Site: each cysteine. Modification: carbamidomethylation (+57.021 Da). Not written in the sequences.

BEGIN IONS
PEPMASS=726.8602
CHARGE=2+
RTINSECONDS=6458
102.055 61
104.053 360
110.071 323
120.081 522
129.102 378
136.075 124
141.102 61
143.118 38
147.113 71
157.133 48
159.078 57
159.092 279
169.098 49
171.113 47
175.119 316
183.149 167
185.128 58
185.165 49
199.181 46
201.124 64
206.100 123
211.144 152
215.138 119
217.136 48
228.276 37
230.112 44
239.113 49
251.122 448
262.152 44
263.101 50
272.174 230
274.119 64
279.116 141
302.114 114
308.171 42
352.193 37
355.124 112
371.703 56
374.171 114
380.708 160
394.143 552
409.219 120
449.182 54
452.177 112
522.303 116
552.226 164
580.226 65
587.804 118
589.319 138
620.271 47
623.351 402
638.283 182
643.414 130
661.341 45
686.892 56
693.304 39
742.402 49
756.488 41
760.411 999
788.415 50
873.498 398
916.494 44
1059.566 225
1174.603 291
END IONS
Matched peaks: 175.119 -> y1, 262.152 -> y2, 409.219 -> y3, 522.303 -> y4, 623.351 -> y5, 760.411 -> y6, 380.708 -> y6++, 873.498 -> y7, 1059.566 -> y8, 1174.603 -> y9, 587.804 -> y9++, 661.341 -> y10++, 279.116 -> b2, 394.143 -> b3, 580.226 -> b4, 693.304 -> b5, 742.402 -> y6-H2O, 371.703 -> y6-H2O++, 251.122 -> a2, 552.226 -> a4, 215.138 -> internal-TL, 239.113 -> internal-HT, 263.101 -> internal-FD, 274.119 -> internal-DW-CO, 302.114 -> internal-DW, 449.182 -> internal-FDW, 104.053 -> imm M, 110.071 -> imm H, 120.081 -> imm F, 159.092 -> imm W
Match: MFDWLHTLFSR
Certainty: 0.99
Close rivals: none
Mods: none
Elemental formula: C69H97N17O16S
Explained intensity: 69%
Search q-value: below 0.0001
From protein: Cell shape-determining protein MreB (mreB, A0A7Y4M679)
Position in protein: 1-11
Species: Myxococcus xanthus
Neutral mass: 1451.706 Da
Order not fixed by the main ion series: none

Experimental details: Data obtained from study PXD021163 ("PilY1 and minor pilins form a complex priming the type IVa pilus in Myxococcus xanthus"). Organism(s): Myxococcus xanthus DK 1622. Experimental condition: strain: DK1622 derivative. Proteolytic enzyme: trypsin. Data acquired on Q Exactive.